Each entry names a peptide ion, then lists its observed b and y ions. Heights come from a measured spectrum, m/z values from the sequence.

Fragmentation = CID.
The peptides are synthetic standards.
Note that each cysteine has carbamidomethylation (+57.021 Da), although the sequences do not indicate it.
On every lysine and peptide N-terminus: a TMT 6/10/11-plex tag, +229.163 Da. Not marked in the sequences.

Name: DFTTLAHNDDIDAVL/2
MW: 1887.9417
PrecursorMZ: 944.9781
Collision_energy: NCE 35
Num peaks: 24
345.20 6 b1
508.27 1 b7 2+
530.32 1 y5
565.30 3 b8 2+
622.81 5 b9 2+
645.35 1 y6
680.32 15 b10 2+
694.36 3 b4
699.35 2 y13 2+
736.86 15 b11 2+
772.88 3 y14 2+
794.38 43 b12 2+
807.45 7 b5
829.90 100 b13 2+
874.42 2 y8
878.48 15 b6
879.43 81 b14 2+
1011.47 3 y9
1015.54 6 b7
1082.51 2 y10
1129.58 2 b8
1244.61 3 b9
1359.64 1 b10
1544.76 4 y14

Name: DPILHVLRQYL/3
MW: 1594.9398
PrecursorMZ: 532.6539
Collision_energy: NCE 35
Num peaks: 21
295.17 3 y2
345.20 58 b1
346.71 2 y5 2+
403.24 58 b5 2+
442.25 4 b2
452.78 26 b6 2+
464.77 50 y7 2+
509.32 5 b7 2+
521.31 14 y8 2+
555.33 26 b3
579.32 13 y4
587.37 10 b8 2+
626.38 100 y10 2+
651.40 24 b9 2+
668.42 77 b4
692.41 59 y5
732.93 24 b10 2+
791.48 57 y6
805.48 1 b5
928.54 13 y7
1041.62 3 y8

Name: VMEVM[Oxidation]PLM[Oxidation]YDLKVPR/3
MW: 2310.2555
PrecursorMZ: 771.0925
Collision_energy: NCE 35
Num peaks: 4
421.29 11 y5 2+
728.50 100 y4
738.93 5 y10 2+
1045.56 3 b7

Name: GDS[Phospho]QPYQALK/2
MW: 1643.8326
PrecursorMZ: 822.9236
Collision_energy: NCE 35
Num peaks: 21
287.19 5 b1
376.28 42 y1
402.22 70 b2
474.79 2 y6 2+
489.36 20 y2
538.82 1 y7 2+
560.40 24 y3
569.22 6 b3
622.32 1 y8 2+
688.46 11 y4
697.28 4 b4
794.33 10 b5
851.52 6 y5
948.57 100 y6
957.39 7 b6
1076.63 54 y7
1085.45 13 b7
1156.49 10 b8
1243.63 33 y8
1269.57 21 b9
1358.66 1 y9